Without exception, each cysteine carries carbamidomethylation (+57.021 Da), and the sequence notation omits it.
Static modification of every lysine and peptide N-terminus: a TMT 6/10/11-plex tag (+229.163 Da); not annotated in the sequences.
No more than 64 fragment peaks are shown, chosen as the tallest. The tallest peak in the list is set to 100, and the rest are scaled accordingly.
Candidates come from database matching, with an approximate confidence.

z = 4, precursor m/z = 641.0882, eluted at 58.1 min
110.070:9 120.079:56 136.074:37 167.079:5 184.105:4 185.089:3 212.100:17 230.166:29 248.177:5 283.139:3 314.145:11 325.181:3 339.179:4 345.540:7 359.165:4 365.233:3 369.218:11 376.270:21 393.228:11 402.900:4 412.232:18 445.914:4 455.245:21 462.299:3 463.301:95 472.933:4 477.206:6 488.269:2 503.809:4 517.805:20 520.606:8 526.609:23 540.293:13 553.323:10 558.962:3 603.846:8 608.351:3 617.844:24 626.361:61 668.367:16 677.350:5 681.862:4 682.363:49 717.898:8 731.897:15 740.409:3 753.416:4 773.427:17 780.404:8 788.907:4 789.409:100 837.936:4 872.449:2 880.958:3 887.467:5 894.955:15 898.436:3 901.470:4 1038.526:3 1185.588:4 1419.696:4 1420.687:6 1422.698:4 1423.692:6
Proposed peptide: YFHKAEEVDPNFYSK
How sure: very high
Could also be: none
Modifications: only the fixed ones; Theoretical neutral mass: 2560.3571 Da; Share of listed intensity explained: 83%; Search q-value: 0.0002; Protein's organism: Mus musculus; Order not shown by the fragments: none
Peak annotations: 110.07 Imm-H, 120.08 Imm-F, 136.07 Imm-Y, 184.11 int. PN-CO, 212.10 int. PN, 230.17 cleaved tag, 339.18 b3 2+, 345.54 b4 3+, 359.17 int. PNF, 365.23 a1, 369.22 b5 3+, 376.27 y1, 393.23 b1, 412.23 b6 3+, 455.25 b7 3+, 463.30 y2, 488.27 b8 3+, 517.81 b4 2+, 526.61 b9 3+, 540.29 b2, 553.32 b5 2+, 558.96 b10 3+, 608.35 y3-H2O, 617.84 b6 2+, 626.36 y3, 677.35 b3, 682.36 b7 2+, 731.90 b8 2+, 773.43 y4, 780.40 b9-H2O 2+, 789.41 b9 2+, 837.94 b10 2+, 887.47 y5, 894.96 b11 2+

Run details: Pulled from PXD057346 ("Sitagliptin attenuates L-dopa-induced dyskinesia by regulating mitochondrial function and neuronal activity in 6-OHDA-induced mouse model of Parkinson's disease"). The sample analysed here came from Mus musculus. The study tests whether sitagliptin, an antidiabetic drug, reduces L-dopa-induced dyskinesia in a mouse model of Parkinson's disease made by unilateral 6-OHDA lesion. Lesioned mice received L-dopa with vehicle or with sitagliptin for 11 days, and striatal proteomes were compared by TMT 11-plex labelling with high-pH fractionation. Enzymatic digestion was performed using trypsin. Data were collected with HCD fragmentation on Orbitrap Exploris 240.